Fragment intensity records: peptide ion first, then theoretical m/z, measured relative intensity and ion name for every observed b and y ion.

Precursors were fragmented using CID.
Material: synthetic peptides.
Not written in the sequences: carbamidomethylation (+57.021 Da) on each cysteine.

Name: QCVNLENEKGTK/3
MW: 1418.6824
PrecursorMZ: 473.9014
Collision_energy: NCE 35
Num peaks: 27
147.113 7 y1
153.095 2 y3++
217.142 20 y4++
248.160 3 y2
281.663 2 y5++
289.096 22 b2
305.182 31 y3
338.685 197 y6++
388.165 9 b3
403.206 306 y7++
433.277 24 y4
459.748 236 y8++
502.208 13 b4
516.770 999 y9++
558.261 50 b9++
562.320 16 y5
566.304 638 y10++
586.772 7 b10++
615.292 12 b5
637.296 59 b11++
646.319 49 y11++
676.362 76 y6
744.334 10 b6
805.405 22 y7
858.377 2 b7
918.489 3 y8
987.420 3 b8

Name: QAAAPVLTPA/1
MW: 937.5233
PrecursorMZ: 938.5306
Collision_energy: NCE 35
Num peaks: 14
271.140 2 b3
288.155 4 y3
342.177 14 b4
401.239 4 y4
439.230 6 b5
500.308 1 y5
538.298 92 b6
597.361 217 y6
651.382 178 b7
668.398 73 y7
739.435 24 y8
752.430 999 b8
810.472 4 y9
849.483 59 b9

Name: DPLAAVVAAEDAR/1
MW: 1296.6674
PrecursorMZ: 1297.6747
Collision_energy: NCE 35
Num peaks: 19
361.183 1 y3
397.208 1 b4
468.245 4 b5
490.226 1 y4
561.263 2 y5
567.314 10 b6
632.300 4 y6
666.382 8 b7
731.368 2 y7
737.419 8 b8
808.456 8 b9
830.437 2 y8
901.474 5 y9
937.499 13 b10
972.511 6 y10
1052.526 2 b11
1085.595 33 y11
1123.563 4 b12
1182.648 999 y12

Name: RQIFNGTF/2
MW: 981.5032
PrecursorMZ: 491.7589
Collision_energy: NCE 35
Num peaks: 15
166.086 559 y1
267.134 89 y2
273.163 31 b4++
285.167 48 b2
324.155 67 y3
330.185 28 b5++
398.251 261 b3
409.219 734 b7++
438.198 130 y4
545.319 240 b4
585.267 162 y5
659.362 175 b5
698.351 57 y6
716.384 135 b6
817.432 999 b7